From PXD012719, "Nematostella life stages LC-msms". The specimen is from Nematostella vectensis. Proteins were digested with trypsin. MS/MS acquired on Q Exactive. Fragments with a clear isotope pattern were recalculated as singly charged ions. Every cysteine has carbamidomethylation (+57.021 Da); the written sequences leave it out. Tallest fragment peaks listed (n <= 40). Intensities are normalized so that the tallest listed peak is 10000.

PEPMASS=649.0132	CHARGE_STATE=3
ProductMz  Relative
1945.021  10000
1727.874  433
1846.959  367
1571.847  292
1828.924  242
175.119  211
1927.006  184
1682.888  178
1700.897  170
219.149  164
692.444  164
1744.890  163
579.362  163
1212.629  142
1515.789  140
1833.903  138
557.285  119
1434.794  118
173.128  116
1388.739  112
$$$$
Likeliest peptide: VTGGVYRPPAAYRPPGMR (60%)
Precursor neutral mass: 1944.018 Da
Marked peaks: 173.13 a2 | 175.12 y1 | 557.29 y5 | 1212.63 y11 | 1388.74 b13 | 1727.87 y16-NH3 | 1744.89 y16 | 1828.92 y17-NH3 | 1945.02 p